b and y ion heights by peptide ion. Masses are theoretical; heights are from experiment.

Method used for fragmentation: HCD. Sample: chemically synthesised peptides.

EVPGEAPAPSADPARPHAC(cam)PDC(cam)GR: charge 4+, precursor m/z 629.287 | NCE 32
mz 175.12 intens 1 = y1
mz 229.12 intens 9 = b2
mz 232.14 intens 1 = y2
mz 302.63 intens 4 = y5 2+
mz 382.64 intens 1 = y6 2+
mz 383.19 intens 1 = b4
mz 392.17 intens 16 = y3
mz 418.16 intens 1 = y7 2+
mz 465.21 intens 21 = y12 3+
mz 503.55 intens 2 = y13 3+
mz 507.20 intens 1 = y4
mz 527.23 intens 2 = y14 3+
mz 535.22 intens 2 = y9 2+
mz 556.24 intens 1 = y15 3+
mz 583.27 intens 3 = b6
mz 588.59 intens 85 = y16 3+
mz 604.25 intens 15 = y5
mz 612.27 intens 8 = y17 3+
mz 613.27 intens 2 = y10 2+
mz 644.62 intens 28 = y18 3+
mz 648.79 intens 2 = y11 2+
mz 668.30 intens 11 = y19 3+
mz 697.31 intens 100 = y12 2+
mz 711.32 intens 1 = y20 3+
mz 730.33 intens 3 = y21 3+
mz 751.36 intens 1 = b8
mz 754.83 intens 17 = y13 2+
mz 762.68 intens 15 = y22 3+
mz 764.28 intens 3 = y6
mz 790.35 intens 15 = y14 2+
mz 833.86 intens 24 = y15 2+
mz 882.39 intens 49 = y16 2+
mz 917.91 intens 8 = y17 2+
mz 966.43 intens 30 = y18 2+
mz 1001.95 intens 3 = y19 2+
mz 1004.47 intens 1 = b20 2+
mz 1066.47 intens 1 = y20 2+
mz 1069.43 intens 2 = y9
mz 1094.98 intens 2 = y21 2+

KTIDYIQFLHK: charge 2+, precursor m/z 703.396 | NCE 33
mz 147.11 intens 34 = y1
mz 230.15 intens 28 = b2
mz 284.17 intens 100 = y2
mz 343.23 intens 12 = b3
mz 397.26 intens 22 = y3
mz 458.26 intens 19 = b4
mz 544.32 intens 34 = y4
mz 621.32 intens 9 = b5
mz 630.34 intens 14 = b10 2+
mz 639.35 intens 13 = y10 2+
mz 672.38 intens 38 = y5
mz 734.41 intens 14 = b6
mz 785.47 intens 27 = y6
mz 862.47 intens 12 = b7
mz 948.53 intens 59 = y7
mz 1009.54 intens 21 = b8
mz 1063.56 intens 82 = y8
mz 1122.62 intens 32 = b9
mz 1176.64 intens 63 = y9
mz 1259.68 intens 13 = b10
mz 1277.69 intens 68 = y10

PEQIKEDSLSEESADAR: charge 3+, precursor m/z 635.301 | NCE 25
mz 175.12 intens 6 = y1
mz 227.10 intens 40 = b2
mz 246.16 intens 85 = y2
mz 355.16 intens 28 = b3
mz 361.18 intens 21 = y3
mz 389.17 intens 5 = y7 2+
mz 420.71 intens 16 = b7 2+
mz 432.22 intens 36 = y4
mz 432.69 intens 21 = y8 2+
mz 464.22 intens 8 = b8 2+
mz 468.25 intens 30 = b4
mz 489.23 intens 6 = y9 2+
mz 519.25 intens 87 = y5
mz 520.77 intens 29 = b9 2+
mz 564.28 intens 29 = b10 2+
mz 596.34 intens 6 = b5
mz 628.80 intens 36 = b11 2+
mz 648.29 intens 88 = y6
mz 693.33 intens 43 = b12 2+
mz 718.83 intens 16 = y13 2+
mz 736.84 intens 16 = b13 2+
mz 775.37 intens 13 = y14 2+
mz 777.34 intens 54 = y7
mz 829.87 intens 25 = b15 2+
mz 839.40 intens 30 = y15 2+
mz 840.41 intens 25 = b7
mz 864.37 intens 100 = y8
mz 903.92 intens 20 = y16 2+
mz 927.44 intens 15 = b8
mz 977.45 intens 8 = y9
mz 1040.53 intens 27 = b9
mz 1064.49 intens 6 = y10
mz 1127.56 intens 9 = b10
mz 1256.60 intens 5 = b11

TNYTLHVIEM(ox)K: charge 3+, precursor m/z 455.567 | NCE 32
mz 147.11 intens 39 = y1
mz 216.10 intens 88 = b2
mz 294.15 intens 91 = y2
mz 365.68 intens 2 = b6 2+
mz 379.16 intens 13 = b3
mz 386.70 intens 100 = y6 2+
mz 423.19 intens 30 = y3
mz 443.25 intens 42 = y7 2+
mz 493.77 intens 46 = y8 2+
mz 536.27 intens 73 = y4
mz 536.28 intens 73 = b9 2+
mz 575.30 intens 53 = y9 2+
mz 632.32 intens 12 = y10 2+
mz 635.34 intens 77 = y5
mz 730.35 intens 2 = b6
mz 772.40 intens 54 = y6
mz 885.49 intens 18 = y7
mz 942.50 intens 1 = b8
mz 986.53 intens 14 = y8

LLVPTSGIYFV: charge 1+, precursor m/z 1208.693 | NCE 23
mz 227.18 intens 1 = b2
mz 326.24 intens 1 = b3
mz 524.34 intens 1 = b5
mz 611.38 intens 5 = b6
mz 668.40 intens 7 = b7
mz 685.36 intens 4 = y6
mz 781.48 intens 42 = b8
mz 883.46 intens 100 = y8
mz 944.55 intens 37 = b9
mz 982.52 intens 14 = y9
mz 1091.61 intens 35 = b10

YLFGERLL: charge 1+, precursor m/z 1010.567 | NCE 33
mz 277.15 intens 50 = b2
mz 401.29 intens 52 = y3
mz 610.29 intens 15 = b5
mz 766.39 intens 100 = b6
mz 879.47 intens 15 = b7

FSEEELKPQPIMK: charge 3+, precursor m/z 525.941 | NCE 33
mz 147.11 intens 95 = y1
mz 235.11 intens 38 = b2
mz 244.65 intens 2 = y4 2+
mz 278.15 intens 56 = y2
mz 357.20 intens 9 = y6 2+
mz 364.15 intens 2 = b3
mz 391.24 intens 4 = y3
mz 421.25 intens 11 = y7 2+
mz 477.79 intens 6 = y8 2+
mz 488.29 intens 73 = y4
mz 493.19 intens 2 = b4
mz 542.32 intens 9 = y9 2+
mz 593.29 intens 2 = b10 2+
mz 606.84 intens 29 = y10 2+
mz 616.35 intens 3 = y5
mz 671.36 intens 36 = y11 2+
mz 713.40 intens 100 = y6
mz 714.87 intens 82 = y12 2+
mz 841.50 intens 24 = y7
mz 954.58 intens 11 = y8
mz 1083.62 intens 6 = y9
mz 1088.53 intens 2 = b9
mz 1212.67 intens 5 = y10